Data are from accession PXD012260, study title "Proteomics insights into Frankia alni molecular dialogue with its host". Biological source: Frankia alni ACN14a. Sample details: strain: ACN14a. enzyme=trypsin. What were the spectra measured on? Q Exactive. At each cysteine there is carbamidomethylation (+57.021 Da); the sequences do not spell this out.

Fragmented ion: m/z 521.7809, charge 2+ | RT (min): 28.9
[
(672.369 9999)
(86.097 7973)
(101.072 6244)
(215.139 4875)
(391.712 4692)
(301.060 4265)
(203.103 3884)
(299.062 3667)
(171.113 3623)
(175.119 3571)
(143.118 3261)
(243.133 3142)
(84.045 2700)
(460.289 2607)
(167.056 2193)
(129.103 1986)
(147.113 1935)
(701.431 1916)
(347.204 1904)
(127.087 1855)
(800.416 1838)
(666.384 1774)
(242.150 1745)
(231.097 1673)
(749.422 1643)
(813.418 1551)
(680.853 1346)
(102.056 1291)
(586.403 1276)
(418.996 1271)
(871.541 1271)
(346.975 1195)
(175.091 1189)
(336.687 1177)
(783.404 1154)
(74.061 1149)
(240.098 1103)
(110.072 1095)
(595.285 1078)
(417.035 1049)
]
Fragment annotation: 175.12 is y_1 +R, 347.20 is y_3 +TA, 460.29 is y_4 +L, 672.37 is y_6 +PD, 336.69 is y_6 2+, 243.13 is b_2 +LE, 783.40 is y_7-NH3, 391.71 is y_7-H2O 2+, 215.14 is a_2, 74.06 is imm(T), 84.05 is imm(E-H2O), 86.10 is imm(L/I), 101.07 is imm(Q), 102.06 is imm(E)
Ranked matches:
1. LEQPDLTAR	very high
Formula: C44H75N13O16
Precursor error: +1.7 ppm
Explained intensity: 51%
Protein match: Uncharacterized protein (FRAAL0371, Q0RTQ1)
Taxon: Frankia alni
Precursor neutral mass: 1041.547 Da
Order taken from the database: L1-E2, P4-D5, T7-A8